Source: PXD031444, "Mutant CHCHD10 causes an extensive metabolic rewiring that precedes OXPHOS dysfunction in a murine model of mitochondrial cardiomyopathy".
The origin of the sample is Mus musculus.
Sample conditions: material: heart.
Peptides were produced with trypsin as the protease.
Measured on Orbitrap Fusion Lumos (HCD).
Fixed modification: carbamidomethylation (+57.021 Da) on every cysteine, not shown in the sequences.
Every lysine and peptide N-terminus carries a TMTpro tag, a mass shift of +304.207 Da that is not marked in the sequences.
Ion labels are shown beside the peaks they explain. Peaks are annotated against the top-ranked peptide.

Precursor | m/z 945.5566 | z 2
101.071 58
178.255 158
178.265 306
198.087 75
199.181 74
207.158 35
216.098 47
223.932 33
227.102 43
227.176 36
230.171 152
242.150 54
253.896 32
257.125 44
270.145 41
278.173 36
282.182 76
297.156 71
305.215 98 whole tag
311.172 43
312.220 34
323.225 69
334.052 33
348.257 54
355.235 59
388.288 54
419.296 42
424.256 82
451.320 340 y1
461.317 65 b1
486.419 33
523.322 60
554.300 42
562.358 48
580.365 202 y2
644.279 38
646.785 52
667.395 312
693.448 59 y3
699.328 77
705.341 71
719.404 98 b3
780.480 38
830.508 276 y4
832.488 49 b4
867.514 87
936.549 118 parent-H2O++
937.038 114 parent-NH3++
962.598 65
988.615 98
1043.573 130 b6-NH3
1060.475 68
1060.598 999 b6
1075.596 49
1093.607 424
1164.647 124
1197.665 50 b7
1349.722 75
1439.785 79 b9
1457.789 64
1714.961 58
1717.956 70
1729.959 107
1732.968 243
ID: REELLDHLEK
Probability: 99%
Mods: only the fixed ones
Monoisotopic mass: 1889.0868 Da
Precursor error: +6.3 ppm
Intensity explained: 39%
Backbone bonds with an ion: 7 of 9
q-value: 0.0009
Source protein: Tropomodulin-1 (Tmod1, P49813)
Residues: 64-73
Measured neutral mass: 1889.099 Da